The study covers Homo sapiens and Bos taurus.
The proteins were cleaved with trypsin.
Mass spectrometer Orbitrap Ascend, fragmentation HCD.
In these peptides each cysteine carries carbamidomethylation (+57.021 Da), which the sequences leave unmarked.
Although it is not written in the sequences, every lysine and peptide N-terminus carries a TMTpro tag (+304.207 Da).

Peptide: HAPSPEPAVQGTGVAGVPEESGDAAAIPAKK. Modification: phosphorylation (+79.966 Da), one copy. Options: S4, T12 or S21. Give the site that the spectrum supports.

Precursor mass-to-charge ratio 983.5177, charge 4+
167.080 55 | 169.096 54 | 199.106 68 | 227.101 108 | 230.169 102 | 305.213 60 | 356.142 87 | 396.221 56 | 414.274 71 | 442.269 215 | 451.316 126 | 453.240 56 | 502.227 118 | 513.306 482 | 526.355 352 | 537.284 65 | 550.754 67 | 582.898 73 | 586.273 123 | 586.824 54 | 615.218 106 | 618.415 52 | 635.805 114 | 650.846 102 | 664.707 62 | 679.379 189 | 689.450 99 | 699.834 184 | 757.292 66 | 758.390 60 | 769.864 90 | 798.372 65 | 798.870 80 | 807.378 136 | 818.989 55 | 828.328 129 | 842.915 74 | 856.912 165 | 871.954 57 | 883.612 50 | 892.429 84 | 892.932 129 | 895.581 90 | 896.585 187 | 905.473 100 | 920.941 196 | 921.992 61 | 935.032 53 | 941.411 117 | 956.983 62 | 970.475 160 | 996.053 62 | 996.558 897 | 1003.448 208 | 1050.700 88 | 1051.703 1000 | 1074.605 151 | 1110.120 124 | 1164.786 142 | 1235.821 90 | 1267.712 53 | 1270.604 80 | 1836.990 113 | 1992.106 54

b8^2 at 586.273, b10^2 at 699.834 and b6 at 1003.448 can be explained by S4 but not by T12. S4 fits b16^2 at 920.941, y14^2 at 996.558 and b6 at 1003.448; the alternative, S21, fails to. Position of the modification: S4. Written out: HAPS[Phospho]PEPAVQGTGVAGVPEESGDAAAIPAKK.

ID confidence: 0.99
Marked peaks: 169.096 -> int AP | 199.106 -> int PE-CO | 227.101 -> int PE | 305.213 -> tag ion | 356.142 -> int PEE | 396.221 -> int PAVQ | 414.274 -> a1 | 442.269 -> b1 | 451.316 -> y1 | 453.240 -> b6-H3PO4^2 | 502.227 -> b6^2 | 513.306 -> b2 | 526.355 -> y4^2 | 537.284 -> b8-H3PO4^2 | 550.754 -> b7^2 | 582.898 -> y5^2 | 586.273 -> b8^2 | 615.218 -> int PEESGD | 618.415 -> y6^2 | 635.805 -> b9^2 | 650.846 -> b10-H3PO4^2 | 664.707 -> y14^3 | 679.379 -> b4-H3PO4 | 689.450 -> y8^2 | 699.834 -> b10^2 | 758.390 -> b13-H3PO4^2 | 769.864 -> b12-H2O^2 | 798.372 -> b13-H2O^2 | 798.870 -> b13-NH3^2 | 807.378 -> b13^2 | 818.989 -> y11^2 | 856.912 -> b14^2 | 871.954 -> b16-H3PO4^2 | 883.612 -> y2 | 892.429 -> b15^2 | 892.932 -> b15^2 iso1 | 905.473 -> b6-H3PO4 | 920.941 -> b16^2 | 970.475 -> b17^2 | 996.558 -> y14^2 | 1003.448 -> b6 | 1051.703 -> y4 | 1074.605 -> y16^2 | 1110.120 -> y17^2 | 1164.786 -> y5 | 1235.821 -> y6 | 1270.604 -> b9 | 1992.106 -> y14